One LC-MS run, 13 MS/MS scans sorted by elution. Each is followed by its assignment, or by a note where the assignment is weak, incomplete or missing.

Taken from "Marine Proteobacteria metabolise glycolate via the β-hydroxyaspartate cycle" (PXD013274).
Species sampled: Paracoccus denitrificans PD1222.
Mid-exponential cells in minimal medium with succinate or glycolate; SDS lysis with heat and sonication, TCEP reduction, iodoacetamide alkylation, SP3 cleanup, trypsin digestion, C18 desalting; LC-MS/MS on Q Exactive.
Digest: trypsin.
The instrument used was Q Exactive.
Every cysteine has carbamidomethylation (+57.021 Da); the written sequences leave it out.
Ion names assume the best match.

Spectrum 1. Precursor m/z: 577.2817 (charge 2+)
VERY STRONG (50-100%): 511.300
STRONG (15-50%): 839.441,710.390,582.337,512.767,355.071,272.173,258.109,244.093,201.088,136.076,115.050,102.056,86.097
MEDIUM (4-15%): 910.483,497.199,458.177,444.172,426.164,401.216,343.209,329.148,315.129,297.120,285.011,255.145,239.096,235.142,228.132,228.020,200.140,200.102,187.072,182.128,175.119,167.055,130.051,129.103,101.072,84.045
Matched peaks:
84.045,Imm-E-H2O
101.072,Imm-Q
102.056,Imm-E
115.050,b2
175.119,y1
187.072,int. GE
200.102,int. QA
201.088,int. EA
244.093,b3
255.145,y2-NH3
258.109,int. EQ
272.173,y2
297.120,b4-H2O
315.129,b4
329.148,int. AEQ
343.209,y3
426.164,b5-H2O
444.172,b5
511.300,y5
582.337,y6
710.390,y7
839.441,y8
910.483,y9
Hits:
  GGEAEQAPAAPR: 99%

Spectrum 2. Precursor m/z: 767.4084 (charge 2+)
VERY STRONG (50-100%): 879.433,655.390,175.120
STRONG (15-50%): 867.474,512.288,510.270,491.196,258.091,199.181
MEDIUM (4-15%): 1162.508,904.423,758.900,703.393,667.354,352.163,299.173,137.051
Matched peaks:
175.120,y1
299.173,b3
512.288,y9 2+
655.390,y6
667.354,b6
758.900,prec-NH3 2+
867.474,y8
879.433,b8
Hits:
  LGQPDRPDAPIAQR: 90%

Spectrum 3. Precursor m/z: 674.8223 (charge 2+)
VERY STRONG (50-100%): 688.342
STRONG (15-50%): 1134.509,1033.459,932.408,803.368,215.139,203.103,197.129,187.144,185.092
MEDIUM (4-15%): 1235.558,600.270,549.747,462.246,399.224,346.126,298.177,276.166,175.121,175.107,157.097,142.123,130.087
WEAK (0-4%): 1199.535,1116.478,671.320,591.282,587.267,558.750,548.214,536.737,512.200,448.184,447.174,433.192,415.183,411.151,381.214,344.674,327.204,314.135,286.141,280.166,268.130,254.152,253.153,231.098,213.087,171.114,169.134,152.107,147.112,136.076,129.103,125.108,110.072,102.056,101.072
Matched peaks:
102.056,Imm-E
175.107,int. TT-CO
175.121,y1
185.092,int. DP-CO
187.144,a2
197.129,b2-H2O
203.103,int. TT
213.087,int. DP
215.139,b2
231.098,int. TE
276.166,y2
298.177,b3-H2O
344.674,y5 2+
346.126,int. TED
399.224,b4-H2O
433.192,int. TTTE
447.174,int. TTED
462.246,y3
558.750,y9-H2O 2+
671.320,y5-NH3
688.342,y5
803.368,y6
932.408,y7
1033.459,y8
1134.509,y9
1235.558,y10
Hits:
  ITTTEDPEWTR: 99%

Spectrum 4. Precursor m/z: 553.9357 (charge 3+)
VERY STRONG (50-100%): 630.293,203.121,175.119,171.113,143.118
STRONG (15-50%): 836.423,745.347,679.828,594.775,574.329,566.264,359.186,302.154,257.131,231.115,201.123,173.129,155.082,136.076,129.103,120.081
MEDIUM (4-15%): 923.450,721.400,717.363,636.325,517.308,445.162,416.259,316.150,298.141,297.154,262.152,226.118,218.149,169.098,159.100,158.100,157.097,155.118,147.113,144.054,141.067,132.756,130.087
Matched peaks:
143.118,a2
155.082,int. GP
169.098,int. PA
171.113,b2
175.119,y1
203.121,int. VM-CO
226.118,int. AGP
231.115,int. VM
297.154,int. AGPA
302.154,b3
359.186,y6 2+
566.264,y10 2+
594.775,y11 2+
630.293,y12 2+
679.828,y13 2+
717.363,y6
745.347,y14 2+
Hits:
  AVMVAGPAMDAAERDR: 90%

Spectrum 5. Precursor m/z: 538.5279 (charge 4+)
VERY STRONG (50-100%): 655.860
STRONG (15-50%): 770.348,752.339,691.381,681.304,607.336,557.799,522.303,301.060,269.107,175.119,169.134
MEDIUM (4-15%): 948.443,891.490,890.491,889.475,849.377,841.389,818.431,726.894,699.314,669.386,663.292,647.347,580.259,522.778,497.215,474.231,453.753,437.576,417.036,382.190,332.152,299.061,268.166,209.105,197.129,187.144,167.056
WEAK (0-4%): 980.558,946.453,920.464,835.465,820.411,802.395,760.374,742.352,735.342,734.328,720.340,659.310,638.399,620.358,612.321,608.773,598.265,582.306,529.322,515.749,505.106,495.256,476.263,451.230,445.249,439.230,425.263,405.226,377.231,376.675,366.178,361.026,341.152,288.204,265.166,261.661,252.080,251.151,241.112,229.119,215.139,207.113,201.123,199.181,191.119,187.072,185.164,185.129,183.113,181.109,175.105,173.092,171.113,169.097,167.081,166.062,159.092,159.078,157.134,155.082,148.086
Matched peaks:
155.082,int. TA-H2O
169.097,int. AP
169.134,int. PV-CO
171.113,int. VA
173.092,int. TA
175.119,y1
181.109,int. AH-CO
197.129,int. PV
201.123,int. ID-CO
209.105,int. AH
229.119,int. ID
241.112,a2
251.151,int. HI
268.166,int. APV
269.107,b2
341.152,b6-H2O 2+
366.178,int. HID
376.675,b7-H2O 2+
382.190,b3
405.226,y10 3+
437.576,y11 3+
453.753,y7 2+
476.263,int. PVAHA
497.215,b4
557.799,y9 2+
580.259,b5-H2O
582.306,y4
598.265,b5
607.336,y10 2+
647.347,y11-NH3 2+
655.860,y11 2+
681.304,b6-H2O
691.381,y12 2+
699.314,b6
726.894,y13 2+
742.352,a7
752.339,b7-H2O
770.348,b7
818.431,y6-NH3
835.465,y6
841.389,b8
889.475,y7-NH3
Hits:
  MHIDTTAAPVAHAPRPFYR: 99%

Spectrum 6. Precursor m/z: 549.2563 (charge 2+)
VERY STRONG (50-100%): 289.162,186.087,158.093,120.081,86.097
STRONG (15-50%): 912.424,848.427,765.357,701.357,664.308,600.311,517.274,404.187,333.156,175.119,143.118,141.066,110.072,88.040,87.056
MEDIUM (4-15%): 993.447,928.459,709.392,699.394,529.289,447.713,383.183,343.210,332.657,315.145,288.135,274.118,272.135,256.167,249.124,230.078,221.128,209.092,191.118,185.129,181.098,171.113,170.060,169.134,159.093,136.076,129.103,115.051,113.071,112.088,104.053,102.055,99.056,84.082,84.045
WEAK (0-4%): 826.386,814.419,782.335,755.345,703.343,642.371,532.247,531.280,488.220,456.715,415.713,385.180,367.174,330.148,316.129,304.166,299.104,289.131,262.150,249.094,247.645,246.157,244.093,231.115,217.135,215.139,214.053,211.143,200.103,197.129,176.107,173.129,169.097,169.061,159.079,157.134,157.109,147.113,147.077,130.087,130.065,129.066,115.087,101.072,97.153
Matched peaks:
86.097,Imm-L/I
87.056,a1
88.040,Imm-D
104.053,Imm-M
112.088,Imm-R-NH3
120.081,Imm-F
157.109,y1-H2O
158.093,a2
169.061,b2-NH3
175.119,y1
186.087,b2
221.128,int. FT-CO
230.078,int. DN
231.115,int. FT-H2O
249.124,int. FT
272.135,y2-NH3
289.162,y2
315.145,b3-H2O
316.129,b3-NH3
332.657,y5 2+
333.156,b3
383.183,y6 2+
404.187,y3
447.713,y7-H2O 2+
456.715,y7 2+
517.274,y4
600.311,y5-CH4SO
664.308,y5
701.357,y6-CH4SO
765.357,y6
848.427,y7-CH4SO
912.424,y7
Hits:
  NAFTM[+15.9949]IDNR: 99%

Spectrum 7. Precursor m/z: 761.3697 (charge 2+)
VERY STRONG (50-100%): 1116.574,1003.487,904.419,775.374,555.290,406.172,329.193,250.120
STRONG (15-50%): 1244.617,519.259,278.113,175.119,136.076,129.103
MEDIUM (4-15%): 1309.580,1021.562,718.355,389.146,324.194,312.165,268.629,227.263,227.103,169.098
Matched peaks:
136.076,Imm-Y
175.119,y1
227.103,int. PE
250.120,a2
278.113,b2
312.165,y3-NH3
329.193,y3
389.146,b3-NH3
406.172,b3
519.259,b4
555.290,y5
718.355,y6
775.374,y7
904.419,y8
1003.487,y9
1116.574,y10
1244.617,y11
Hits:
  NYQLVEGYPEPGR: 99%

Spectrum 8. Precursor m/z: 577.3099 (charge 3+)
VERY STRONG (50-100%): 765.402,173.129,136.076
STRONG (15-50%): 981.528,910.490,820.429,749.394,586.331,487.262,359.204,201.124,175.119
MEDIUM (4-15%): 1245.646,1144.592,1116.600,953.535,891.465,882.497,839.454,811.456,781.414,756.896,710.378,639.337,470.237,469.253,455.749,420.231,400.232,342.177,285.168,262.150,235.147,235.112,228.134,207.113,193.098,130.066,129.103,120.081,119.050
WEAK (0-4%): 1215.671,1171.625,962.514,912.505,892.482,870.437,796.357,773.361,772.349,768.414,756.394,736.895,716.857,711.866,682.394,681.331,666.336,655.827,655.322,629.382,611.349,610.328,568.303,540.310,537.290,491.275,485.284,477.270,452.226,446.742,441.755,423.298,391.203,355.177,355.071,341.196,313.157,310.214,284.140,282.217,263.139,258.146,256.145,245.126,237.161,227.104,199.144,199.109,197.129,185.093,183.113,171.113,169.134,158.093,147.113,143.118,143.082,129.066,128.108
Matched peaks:
129.066,int. GA
136.076,Imm-Y
143.082,int. AA
143.118,int. LG-CO
158.093,y1-NH3
171.113,int. LG
173.129,a2
175.119,y1
183.113,b2-H2O
185.093,int. PS
201.124,b2
228.134,int. VQ
245.126,y2-NH3
256.145,int. PW-CO
258.146,b3
262.150,y2
263.139,int. YV
284.140,int. PW
285.168,int. GAR
341.196,y3-H2O
342.177,y3-NH3
355.177,int. PWA
359.204,y3
420.231,b8 2+
446.742,b9-H2O 2+
455.749,b9 2+
469.253,y4-H2O
470.237,y4-NH3
485.284,b5
487.262,y4
586.331,y5
736.895,y13 2+
749.394,y6
756.394,y14-H2O 2+
756.896,y14-NH3 2+
765.402,y14 2+
768.414,b7
811.456,a8
820.429,y7
839.454,b8
882.497,a9
891.465,y8
892.482,b9-H2O
910.490,b9
953.535,a10
962.514,y9
981.528,b10
1116.600,a11
1144.592,b11
1245.646,y11
Hits:
  SLGARPWAAAYVQPSR: 99%

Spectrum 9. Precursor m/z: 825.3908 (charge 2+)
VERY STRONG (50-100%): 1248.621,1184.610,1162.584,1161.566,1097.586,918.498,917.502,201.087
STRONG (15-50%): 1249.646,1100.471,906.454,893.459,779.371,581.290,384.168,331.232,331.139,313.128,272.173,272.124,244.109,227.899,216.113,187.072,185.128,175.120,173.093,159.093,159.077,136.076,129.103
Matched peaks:
159.093,Imm-W
175.120,y1
216.113,a2
244.109,b2
272.124,int. SPS
272.173,y2
313.128,b3-H2O
331.139,b3
384.168,b4-H2O
581.290,y11 2+
906.454,y8
1097.586,y11-CH4SO
1161.566,y11
1184.610,y12-CH4SO
1248.621,y12
Hits:
  GWSASPSAGMVM[+15.9949]LSPR: 50%
  GWSASPSAGM[+15.9949]VMLSPR: 35%
Same sequence; the site is what is uncertain.

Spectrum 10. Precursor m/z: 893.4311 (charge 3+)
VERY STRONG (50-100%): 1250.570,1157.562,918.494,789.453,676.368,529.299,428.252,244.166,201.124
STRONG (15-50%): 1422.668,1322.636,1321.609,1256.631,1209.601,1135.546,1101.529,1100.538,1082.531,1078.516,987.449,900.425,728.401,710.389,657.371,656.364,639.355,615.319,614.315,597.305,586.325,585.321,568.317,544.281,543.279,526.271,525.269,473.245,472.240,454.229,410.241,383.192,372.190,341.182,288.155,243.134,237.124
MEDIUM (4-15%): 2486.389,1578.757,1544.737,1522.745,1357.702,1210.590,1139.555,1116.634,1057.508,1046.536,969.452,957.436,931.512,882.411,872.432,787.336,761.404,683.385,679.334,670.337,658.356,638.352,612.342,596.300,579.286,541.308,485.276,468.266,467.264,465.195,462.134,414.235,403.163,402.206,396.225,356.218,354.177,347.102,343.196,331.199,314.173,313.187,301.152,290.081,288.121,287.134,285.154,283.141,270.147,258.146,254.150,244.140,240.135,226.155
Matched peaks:
201.124,b2
226.155,y2-H2O
240.135,int. SIG-H2O
243.134,int. EI
244.166,y2
258.146,int. SIG
270.147,b3-H2O
287.134,int. SAQ
288.121,int. TAD
288.155,b3
290.081,int. CE
313.187,y3-H2O
314.173,y3-NH3
331.199,y3
341.182,b4-H2O
347.102,int. GCE
383.192,int. TPSP
403.163,int. CEI
410.241,y4-H2O
428.252,y4
529.299,y5
579.286,b11 2+
658.356,y6-H2O
670.337,b13-H2O 2+
676.368,y6
679.334,b13 2+
789.453,y7
872.432,a8
882.411,b8-H2O
900.425,b8
918.494,y8
969.452,b9-H2O
987.449,b9
1078.516,y9
1082.531,b10-H2O
1100.538,b10
1135.546,y10
1139.555,b11-H2O
1157.562,b11
1250.570,y11
1256.631,b12
1321.609,y12
1422.668,y13
1578.757,y15
Hits:
  SLSAQFEHSIGVTADGCEIFTPSPK: 99%

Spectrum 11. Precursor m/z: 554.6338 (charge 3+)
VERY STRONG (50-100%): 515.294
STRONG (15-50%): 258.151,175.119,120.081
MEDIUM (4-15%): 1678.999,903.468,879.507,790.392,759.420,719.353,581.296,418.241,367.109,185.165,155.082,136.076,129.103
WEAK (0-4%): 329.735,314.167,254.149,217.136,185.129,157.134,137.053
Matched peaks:
120.081,Imm-F
155.082,int. PG
157.134,int. LA-CO
175.119,y1
185.129,int. LA
254.149,int. PGV
258.151,y5 2+
418.241,y4
515.294,y5
719.353,b6
759.420,y7
903.468,b8
Hits:
  IGFIQCLAMIPGVSR: 90%

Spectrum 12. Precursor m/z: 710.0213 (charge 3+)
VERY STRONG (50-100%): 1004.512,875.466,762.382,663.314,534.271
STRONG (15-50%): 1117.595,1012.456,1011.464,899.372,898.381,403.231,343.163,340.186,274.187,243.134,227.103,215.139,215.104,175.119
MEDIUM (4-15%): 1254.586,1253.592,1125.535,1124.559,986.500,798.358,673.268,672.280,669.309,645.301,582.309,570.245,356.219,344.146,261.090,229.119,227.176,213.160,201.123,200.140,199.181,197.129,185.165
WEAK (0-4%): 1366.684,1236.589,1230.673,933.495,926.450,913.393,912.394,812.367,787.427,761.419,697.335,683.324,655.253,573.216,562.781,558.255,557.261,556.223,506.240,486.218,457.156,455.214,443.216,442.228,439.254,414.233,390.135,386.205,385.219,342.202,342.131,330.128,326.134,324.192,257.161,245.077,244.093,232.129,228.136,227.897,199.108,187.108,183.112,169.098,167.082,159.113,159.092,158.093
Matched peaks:
158.093,y1-NH3
175.119,y1
185.165,int. LV-CO
187.108,a2
199.108,int. PE-CO
199.181,int. LL-CO
200.140,int. QV-CO
201.123,int. VE-CO
213.160,int. LV
215.104,b2
215.139,int. EL-CO
227.103,int. PE
227.176,int. LL
228.136,int. QV
229.119,int. VE
243.134,int. EL
244.093,int. DQ
257.161,y2-NH3
261.090,int. EM
274.187,y2
324.192,int. ELV-H2O
326.134,b3-NH3
330.128,int. VDD
340.186,int. PEL
342.131,int. DPE
342.202,int. ELV
343.163,b3
356.219,int. ELL
385.219,y3-H2O
386.205,y3-NH3
390.135,int. EME
403.231,y3
414.233,a4
442.228,b4
455.214,int. DPEL
457.156,int. DDPE
534.271,y4
557.261,b5
645.301,y5-H2O
655.253,b6-NH3
663.314,y5
672.280,b6
762.382,y6
875.466,y7
898.381,b8
986.500,y8-H2O
1004.512,y8
1011.464,b9
1117.595,y9
1124.559,b10
1230.673,y10
1253.592,b11
1254.586,b11 M+1
1366.684,b12
Hits:
  VDQVDDPELLELVEMEVR: 99%

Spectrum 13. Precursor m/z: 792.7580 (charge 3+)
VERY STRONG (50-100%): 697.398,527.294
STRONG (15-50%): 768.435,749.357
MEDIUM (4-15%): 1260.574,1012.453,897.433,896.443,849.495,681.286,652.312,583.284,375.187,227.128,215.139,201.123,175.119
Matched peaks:
175.119,y1
201.123,int. LS
527.294,y5
583.284,b5
652.312,b6-H2O
697.398,y7
768.435,y8
Hits:
  ADPWLSIIGIQEDGLAGLPPASR: 60%